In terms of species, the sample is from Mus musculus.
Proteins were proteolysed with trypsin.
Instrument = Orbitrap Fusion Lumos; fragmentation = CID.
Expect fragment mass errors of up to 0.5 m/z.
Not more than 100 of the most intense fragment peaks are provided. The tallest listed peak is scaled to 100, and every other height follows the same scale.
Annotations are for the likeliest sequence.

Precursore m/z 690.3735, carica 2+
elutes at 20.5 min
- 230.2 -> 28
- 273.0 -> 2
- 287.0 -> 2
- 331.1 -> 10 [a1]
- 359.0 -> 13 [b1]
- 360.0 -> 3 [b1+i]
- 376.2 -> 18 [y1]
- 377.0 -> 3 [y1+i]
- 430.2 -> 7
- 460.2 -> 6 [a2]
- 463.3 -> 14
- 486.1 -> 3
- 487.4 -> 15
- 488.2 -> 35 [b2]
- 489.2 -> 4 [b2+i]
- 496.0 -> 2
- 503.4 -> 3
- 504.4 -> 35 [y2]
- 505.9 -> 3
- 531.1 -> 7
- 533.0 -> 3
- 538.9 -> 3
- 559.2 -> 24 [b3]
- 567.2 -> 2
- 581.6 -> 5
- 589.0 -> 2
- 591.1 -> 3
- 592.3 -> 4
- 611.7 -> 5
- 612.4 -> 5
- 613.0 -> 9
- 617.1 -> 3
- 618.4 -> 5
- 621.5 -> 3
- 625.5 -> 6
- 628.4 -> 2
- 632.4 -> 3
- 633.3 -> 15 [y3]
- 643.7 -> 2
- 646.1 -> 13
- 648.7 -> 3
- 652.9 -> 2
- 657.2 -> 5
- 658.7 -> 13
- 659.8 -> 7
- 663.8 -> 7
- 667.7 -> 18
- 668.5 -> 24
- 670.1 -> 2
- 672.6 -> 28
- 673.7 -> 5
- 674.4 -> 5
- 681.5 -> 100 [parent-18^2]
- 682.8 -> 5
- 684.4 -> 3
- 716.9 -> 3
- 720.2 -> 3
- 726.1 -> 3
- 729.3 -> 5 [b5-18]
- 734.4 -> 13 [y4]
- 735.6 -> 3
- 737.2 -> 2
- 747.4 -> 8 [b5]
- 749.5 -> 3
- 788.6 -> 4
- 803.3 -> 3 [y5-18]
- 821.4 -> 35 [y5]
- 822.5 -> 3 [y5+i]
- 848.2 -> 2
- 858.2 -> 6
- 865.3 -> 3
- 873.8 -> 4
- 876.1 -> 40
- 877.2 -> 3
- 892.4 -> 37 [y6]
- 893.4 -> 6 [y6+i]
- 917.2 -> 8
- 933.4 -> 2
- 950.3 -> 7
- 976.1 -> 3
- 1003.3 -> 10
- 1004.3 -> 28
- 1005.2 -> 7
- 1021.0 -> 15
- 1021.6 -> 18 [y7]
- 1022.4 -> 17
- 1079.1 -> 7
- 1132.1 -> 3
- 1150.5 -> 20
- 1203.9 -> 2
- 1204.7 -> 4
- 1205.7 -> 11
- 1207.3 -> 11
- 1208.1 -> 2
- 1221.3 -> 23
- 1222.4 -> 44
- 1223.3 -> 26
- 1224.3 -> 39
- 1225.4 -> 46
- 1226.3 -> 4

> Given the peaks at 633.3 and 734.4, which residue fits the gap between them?
Peak-to-peak difference 101.1; matches threonine (T), residue mass 101.0.

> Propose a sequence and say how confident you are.
[+229.1629]-EEASTEQK[+229.1629]
How sure: firm, 99%
Alternatives: none in contention

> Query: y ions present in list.
y1, y2, y3, y4, y5, y6 and y7.

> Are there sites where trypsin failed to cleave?
No, none.